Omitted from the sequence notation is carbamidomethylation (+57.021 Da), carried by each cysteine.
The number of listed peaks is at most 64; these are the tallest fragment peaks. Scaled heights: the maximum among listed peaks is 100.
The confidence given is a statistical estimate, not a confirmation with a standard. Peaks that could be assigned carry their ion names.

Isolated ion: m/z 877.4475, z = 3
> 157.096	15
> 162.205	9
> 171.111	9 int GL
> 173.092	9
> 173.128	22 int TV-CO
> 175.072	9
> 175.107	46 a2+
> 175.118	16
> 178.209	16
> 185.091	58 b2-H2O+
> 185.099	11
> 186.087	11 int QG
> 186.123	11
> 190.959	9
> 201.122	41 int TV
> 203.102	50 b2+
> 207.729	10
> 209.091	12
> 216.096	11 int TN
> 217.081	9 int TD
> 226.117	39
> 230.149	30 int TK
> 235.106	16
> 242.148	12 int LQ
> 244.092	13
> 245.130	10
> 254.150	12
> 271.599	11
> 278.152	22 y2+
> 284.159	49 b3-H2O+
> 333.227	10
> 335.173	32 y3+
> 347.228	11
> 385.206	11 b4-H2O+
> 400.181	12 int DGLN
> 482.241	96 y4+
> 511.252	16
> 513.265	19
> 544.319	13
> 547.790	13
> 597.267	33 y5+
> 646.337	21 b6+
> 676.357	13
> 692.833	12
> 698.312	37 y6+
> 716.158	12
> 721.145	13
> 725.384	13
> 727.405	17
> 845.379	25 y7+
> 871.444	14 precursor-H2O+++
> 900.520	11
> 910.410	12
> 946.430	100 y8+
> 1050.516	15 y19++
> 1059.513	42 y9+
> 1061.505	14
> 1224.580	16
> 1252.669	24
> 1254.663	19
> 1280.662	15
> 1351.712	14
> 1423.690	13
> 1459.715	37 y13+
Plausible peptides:
1) TTVTKDGLNLQGTNKITFTDFGMK [0.99]
Molecular formula: C115H188N30O38S; Monoisotopic mass: 2629.3422 Da; Error: -8.2 ppm; Share of listed intensity explained: 62%; Cleavages seen: 12 of 23; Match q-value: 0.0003; Organism: Flavobacterium johnsoniae; Residues whose order the peaks leave open: V3-K5, G7-Q11, G12-K15, M23-K24

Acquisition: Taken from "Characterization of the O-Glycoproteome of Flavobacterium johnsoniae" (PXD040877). Sample organism: Flavobacterium johnsoniae UW101. Conditions of this sample: strain: UW101; material: soluble fraction; extract: SDS-PAGE gel bands, trypsin digest. Digestion of the proteins employed trypsin. The data come from Orbitrap Fusion Lumos.